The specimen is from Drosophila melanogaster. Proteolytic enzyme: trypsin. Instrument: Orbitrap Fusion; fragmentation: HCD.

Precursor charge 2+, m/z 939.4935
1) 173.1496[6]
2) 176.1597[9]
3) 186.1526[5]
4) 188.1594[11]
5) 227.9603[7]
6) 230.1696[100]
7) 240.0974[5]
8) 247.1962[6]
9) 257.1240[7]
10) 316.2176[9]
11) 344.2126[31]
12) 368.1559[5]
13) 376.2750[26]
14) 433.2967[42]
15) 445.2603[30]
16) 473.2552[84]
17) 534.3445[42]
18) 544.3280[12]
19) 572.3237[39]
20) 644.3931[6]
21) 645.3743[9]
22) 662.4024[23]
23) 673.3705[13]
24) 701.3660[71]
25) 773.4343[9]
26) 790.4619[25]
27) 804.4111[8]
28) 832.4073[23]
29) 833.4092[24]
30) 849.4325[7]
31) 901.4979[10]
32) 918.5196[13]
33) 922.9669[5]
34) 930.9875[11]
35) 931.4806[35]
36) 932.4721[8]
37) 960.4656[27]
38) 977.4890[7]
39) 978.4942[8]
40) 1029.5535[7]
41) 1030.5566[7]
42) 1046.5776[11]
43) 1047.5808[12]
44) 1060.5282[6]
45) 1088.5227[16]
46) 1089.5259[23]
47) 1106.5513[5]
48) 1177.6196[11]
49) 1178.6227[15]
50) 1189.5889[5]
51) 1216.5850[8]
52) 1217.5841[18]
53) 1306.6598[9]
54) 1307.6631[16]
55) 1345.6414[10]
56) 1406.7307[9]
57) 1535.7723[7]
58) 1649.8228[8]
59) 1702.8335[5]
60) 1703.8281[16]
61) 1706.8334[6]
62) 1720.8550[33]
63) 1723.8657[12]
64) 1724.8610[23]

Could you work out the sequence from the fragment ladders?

The precursor appears at m/z 939.4935 with charge 2+; its neutral mass is 1876.972 Da.

y-ion ladder, read starting at the C-terminus, from H2O plus a proton (19.018):
y1 376.2750: +357.2572 = K(+229.16)
y2 433.2967: +57.0217 = G
y3 534.3445: +101.0478 = T
y4 662.4024: +128.0579 = Q
y5 790.4619: +128.0595 = Q
y6 918.5196: +128.0577 = Q
y7 1046.5776: +128.0580 = Q
y8 1177.6196: +131.0420 = M
y9 1306.6598: +129.0402 = E
Subtracting the last y ion from MH+: 571.32 = a gap, left open

b fragments, read from the N-terminus, starting with one proton (1.007):
b1 344.2126: +343.2053 = N with the terminal +229.16
b2 473.2552: +129.0426 = E
b3 572.3237: +99.0685 = V
b4 701.3660: +129.0423 = E
b5 832.4073: +131.0413 = M
b6 960.4656: +128.0583 = Q
b7 1088.5227: +128.0571 = Q
b8 1216.5850: +128.0623 = Q

Match = (tmt)-NEVEMQQQQTGK(tmt), mass (calc.) = 1876.972 Da.

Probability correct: 99%
Explained peaks:
376.2750 y1
433.2967 y2
534.3445 y3
662.4024 y4
790.4619 y5
918.5196 y6
1046.5776 y7
1177.6196 y8
1306.6598 y9
344.2126 b1
473.2552 b2
572.3237 b3
701.3660 b4
832.4073 b5
960.4656 b6
1088.5227 b7
1216.5850 b8
644.3931 y4-18
645.3743 y4-17
773.4343 y5-17
901.4979 y6-17
1029.5535 y7-17
316.2176 a1
445.2603 a2
544.3280 a3
673.3705 a4
804.4111 a5
932.4721 a6
1060.5282 a7
930.9875 prec-17^2
257.1240 int(QQ)
230.1696 tag ion
833.4092 b5 isotope
1030.5566 y7-17 isotope
1047.5808 y7 isotope
1178.6227 y8 isotope